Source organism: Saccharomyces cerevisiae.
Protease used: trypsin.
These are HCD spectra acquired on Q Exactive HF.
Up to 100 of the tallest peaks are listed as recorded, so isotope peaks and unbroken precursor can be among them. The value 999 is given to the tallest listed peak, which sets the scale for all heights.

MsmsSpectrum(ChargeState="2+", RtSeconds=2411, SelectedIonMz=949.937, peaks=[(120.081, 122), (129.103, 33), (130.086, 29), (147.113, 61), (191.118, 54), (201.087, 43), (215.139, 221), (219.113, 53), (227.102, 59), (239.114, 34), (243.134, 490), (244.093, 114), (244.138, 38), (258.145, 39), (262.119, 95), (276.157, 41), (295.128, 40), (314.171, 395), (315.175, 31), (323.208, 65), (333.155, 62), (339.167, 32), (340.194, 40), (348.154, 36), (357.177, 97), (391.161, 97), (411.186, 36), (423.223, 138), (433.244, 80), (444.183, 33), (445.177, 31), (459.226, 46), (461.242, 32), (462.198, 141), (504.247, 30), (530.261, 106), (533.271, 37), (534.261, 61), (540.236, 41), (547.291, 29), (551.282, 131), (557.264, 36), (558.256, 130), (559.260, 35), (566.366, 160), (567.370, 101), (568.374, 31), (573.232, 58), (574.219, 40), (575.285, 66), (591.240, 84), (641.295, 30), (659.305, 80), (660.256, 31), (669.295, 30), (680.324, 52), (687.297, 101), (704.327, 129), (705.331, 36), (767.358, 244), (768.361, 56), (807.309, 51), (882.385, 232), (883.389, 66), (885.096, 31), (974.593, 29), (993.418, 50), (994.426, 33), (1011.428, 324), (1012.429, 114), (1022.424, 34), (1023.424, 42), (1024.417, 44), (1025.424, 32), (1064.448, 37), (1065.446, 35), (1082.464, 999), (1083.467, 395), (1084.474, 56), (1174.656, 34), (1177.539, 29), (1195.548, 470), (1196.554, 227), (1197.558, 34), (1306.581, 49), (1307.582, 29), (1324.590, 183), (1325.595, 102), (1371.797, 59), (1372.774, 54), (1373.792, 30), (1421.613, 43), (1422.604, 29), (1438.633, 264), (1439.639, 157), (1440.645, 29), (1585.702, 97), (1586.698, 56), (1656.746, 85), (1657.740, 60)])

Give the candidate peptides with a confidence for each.
IEAFNEIAEDSEQFEK
Conf.: high

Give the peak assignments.
immonium F at 120.081 | y1-H2O at 129.103 | y1-NH3 at 130.086 | y1 at 147.113 | int. AF-CO at 191.118 | int. EA at 201.087 | a2 at 215.139 | int. AF at 219.113 | b2 at 243.134 | int. NE at 244.093 | b2 iso1 at 244.138 | y2-H2O at 258.145 | int. FN at 262.119 | y2 at 276.157 | b3 at 314.171 | b3 iso1 at 315.175 | int. AFN at 333.155 | int. NEI-H2O at 339.167 | int. EAF at 348.154 | int. NEI at 357.177 | int. FNE at 391.161 | y3 at 423.223 | a4 at 433.244 | b4 at 461.242 | int. EAFN at 462.198 | int. FNEI at 504.247 | y4-H2O at 533.271 | y4-NH3 at 534.261 | a5 at 547.291 | y4 at 551.282 | b5-NH3 at 558.256 | b5-NH3 iso1 at 559.260 | b5 at 575.285 | y5 at 680.324 | b6-NH3 at 687.297 | b6 at 704.327 | b6 iso1 at 705.331 | y6 at 767.358 | y6 iso1 at 768.361 | y7 at 882.385 | y7 iso1 at 883.389 | y8-H2O at 993.418 | y8-H2O iso1 at 994.426 | y8 at 1011.428 | y8 iso1 at 1012.429 | y9-H2O at 1064.448 | y9-H2O iso1 at 1065.446 | y9 at 1082.464 | y9 iso1 at 1083.467 | y9 iso2 at 1084.474 | y10-H2O at 1177.539 | y10 at 1195.548 | y10 iso1 at 1196.554 | y10 iso2 at 1197.558 | y11-H2O at 1306.581 | y11-H2O iso1 at 1307.582 | y11 at 1324.590 | y11 iso1 at 1325.595 | y12-NH3 at 1421.613 | y12 at 1438.633 | y12 iso1 at 1439.639 | y12 iso2 at 1440.645 | y13 at 1585.702 | y13 iso1 at 1586.698 | y14 at 1656.746 | y14 iso1 at 1657.740

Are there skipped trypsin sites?
Zero missed sites.

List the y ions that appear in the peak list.
y1, y2, y3, y4, y5, y6, y7, y8, y9, y10, y11, y12, y13 and y14.

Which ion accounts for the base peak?
The peak at m/z 1082.464 is the ion y9, which here means the last 9 residues (AEDSEQFEK), charge 1+.